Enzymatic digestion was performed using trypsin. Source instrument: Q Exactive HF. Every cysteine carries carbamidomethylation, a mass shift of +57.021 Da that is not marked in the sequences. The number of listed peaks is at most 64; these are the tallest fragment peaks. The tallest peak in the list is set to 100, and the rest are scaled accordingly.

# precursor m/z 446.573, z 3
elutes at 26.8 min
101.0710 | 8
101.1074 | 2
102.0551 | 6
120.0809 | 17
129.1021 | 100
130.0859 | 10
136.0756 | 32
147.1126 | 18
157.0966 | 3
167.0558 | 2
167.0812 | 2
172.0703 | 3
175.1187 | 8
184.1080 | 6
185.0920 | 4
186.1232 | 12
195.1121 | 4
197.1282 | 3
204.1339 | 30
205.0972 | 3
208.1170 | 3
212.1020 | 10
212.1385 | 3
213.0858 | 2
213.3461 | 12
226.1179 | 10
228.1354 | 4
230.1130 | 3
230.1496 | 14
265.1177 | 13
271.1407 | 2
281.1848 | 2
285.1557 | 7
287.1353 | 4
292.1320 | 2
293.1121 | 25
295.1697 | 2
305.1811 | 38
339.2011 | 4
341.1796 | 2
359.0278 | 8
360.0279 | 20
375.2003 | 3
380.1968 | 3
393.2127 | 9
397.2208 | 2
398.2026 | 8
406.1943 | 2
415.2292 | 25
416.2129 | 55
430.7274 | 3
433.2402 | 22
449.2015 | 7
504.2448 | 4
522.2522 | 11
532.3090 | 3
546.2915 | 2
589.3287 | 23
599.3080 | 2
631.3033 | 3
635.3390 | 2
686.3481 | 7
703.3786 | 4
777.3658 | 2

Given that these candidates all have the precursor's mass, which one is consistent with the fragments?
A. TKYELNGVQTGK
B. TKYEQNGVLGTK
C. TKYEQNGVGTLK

It is A, TKYELNGVQTGK.

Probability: 99%
What each peak is: imm. Q at 101.0710 | imm. K at 101.1074 | imm. E at 102.0551 | y1-H2O at 129.1021 | y1-NH3 at 130.0859 | imm. Y at 136.0756 | y1 at 147.1126 | int GV at 157.0966 | int NG at 172.0703 | y2-H2O at 186.1232 | y2 at 204.1339 | y4-H2O²⁺ at 208.1170 | int QT-H2O at 212.1020 | b2-H2O at 212.1385 | int LN at 228.1354 | int QT at 230.1130 | b2 at 230.1496 | int YE-CO at 265.1177 | int NGV at 271.1407 | int LNG at 285.1557 | int QTG at 287.1353 | int YE at 293.1121 | y6²⁺ at 295.1697 | y3 at 305.1811 | b3 at 393.2127 | int YEL at 406.1943 | y4-H2O at 415.2292 | y4-NH3 at 416.2129 | y4 at 433.2402 | b4-H2O at 504.2448 | b4 at 522.2522 | y5 at 532.3090 | y6 at 589.3287 | b5 at 635.3390 | y7-NH3 at 686.3481 | y7 at 703.3786